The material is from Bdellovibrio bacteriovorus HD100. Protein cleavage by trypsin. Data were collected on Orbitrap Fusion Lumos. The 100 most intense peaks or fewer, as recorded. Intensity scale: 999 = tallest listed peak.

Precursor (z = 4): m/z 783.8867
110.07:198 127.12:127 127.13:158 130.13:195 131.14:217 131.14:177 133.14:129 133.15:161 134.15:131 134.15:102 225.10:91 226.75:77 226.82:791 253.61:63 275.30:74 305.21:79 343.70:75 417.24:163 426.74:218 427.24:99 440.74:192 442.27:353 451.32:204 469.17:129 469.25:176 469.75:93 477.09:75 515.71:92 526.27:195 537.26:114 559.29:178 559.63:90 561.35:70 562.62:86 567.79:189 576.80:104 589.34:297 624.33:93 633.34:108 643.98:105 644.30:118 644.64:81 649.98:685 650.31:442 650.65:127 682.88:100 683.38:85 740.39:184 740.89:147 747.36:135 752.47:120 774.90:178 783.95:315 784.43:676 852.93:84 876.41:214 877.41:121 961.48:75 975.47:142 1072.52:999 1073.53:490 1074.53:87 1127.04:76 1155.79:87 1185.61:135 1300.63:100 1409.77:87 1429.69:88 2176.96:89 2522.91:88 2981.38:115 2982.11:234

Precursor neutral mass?
Subtract 1.00728 from the m/z and multiply the result by 4: 3131.518 Da.

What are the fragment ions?
y3 (417.24) | y6 (747.36) | y7 (876.41) | y8 (975.47) | y9 (1072.52) | y10 (1185.61) | y11 (1300.63) | y12 (1429.69) | y20 2+ (1127.04) | b1 (442.27) | b2 (589.34) | b3 2+ (343.70) | b5 2+ (440.74) | b6 2+ (469.25) | b7 2+ (526.27) | b8 2+ (576.80) | b9 2+ (633.34) | b10 2+ (682.88) | b11 2+ (740.39) | b15 3+ (649.98) | b8-H2O 2+ (567.79) | b9-H2O 2+ (624.33) | b12-H2O 2+ (774.90) | a2 (561.35) | internal SH (225.10) | internal DSHE (469.17) | H immonium (110.07) | whole tag (305.21) | reporter (127.12) | reporter (127.13) | reporter (130.13) | reporter (131.14) | reporter (131.14) | reporter (133.14) | reporter (133.15) | reporter (134.15) | reporter (134.15) | b6 2+ 13C (469.75) | b15 3+ 13C (650.31) | b15 3+ 13C2 (650.65) | b10 2+ 13C (683.38) | b11 2+ 13C (740.89) | y7 13C (877.41) | y9 13C (1073.53) | y9 13C2 (1074.53)

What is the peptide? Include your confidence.
(tmtpro)-HFPGHGNTIVDSHEDLPVENTDLER (99%)